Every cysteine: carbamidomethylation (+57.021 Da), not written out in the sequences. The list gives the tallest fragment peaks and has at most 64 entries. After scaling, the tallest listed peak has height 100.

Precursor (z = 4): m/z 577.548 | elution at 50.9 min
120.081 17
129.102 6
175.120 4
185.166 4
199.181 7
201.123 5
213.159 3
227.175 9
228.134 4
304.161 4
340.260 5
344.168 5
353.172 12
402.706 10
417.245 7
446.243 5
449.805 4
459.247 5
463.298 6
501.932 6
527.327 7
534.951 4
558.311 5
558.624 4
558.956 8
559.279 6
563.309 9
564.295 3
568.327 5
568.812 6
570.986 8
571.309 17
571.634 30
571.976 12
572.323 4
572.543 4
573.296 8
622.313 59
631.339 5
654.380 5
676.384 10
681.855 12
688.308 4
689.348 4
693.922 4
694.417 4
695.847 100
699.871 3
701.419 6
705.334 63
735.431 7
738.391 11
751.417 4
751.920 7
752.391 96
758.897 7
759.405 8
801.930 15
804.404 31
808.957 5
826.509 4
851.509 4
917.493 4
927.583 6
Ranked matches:
* LHRLTAYSWDFLVQCIER - 90%
Molecular formula: C105H159N29O28S
Calculated mass: 2306.1630 Da
Share of listed intensity explained: 62%
Bond coverage: 7 of 17
Observed mass: 2306.163 Da
Interpreted peaks:
m/z 120.081: imm(F)
m/z 175.120: y1
m/z 185.166: LV-CO internal
m/z 213.159: LV internal
m/z 228.134: VQ internal
m/z 304.161: y2
m/z 344.168: y5-H2O^2
m/z 353.172: y5^2
m/z 402.706: y6^2
m/z 417.245: y3
m/z 459.247: y7^2
m/z 501.932: b12^3
m/z 534.951: b13^3
m/z 573.296: precursor-NH3^4
m/z 622.313: b10^2
m/z 688.308: y5-NH3
m/z 695.847: b11^2
m/z 705.334: y5
m/z 752.391: b12^2
m/z 801.930: b13^2
m/z 804.404: y6
m/z 917.493: y7

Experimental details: Sample conditions: run type: standard. Fragmentation = HCD. Origin: chemical peptide synthesis.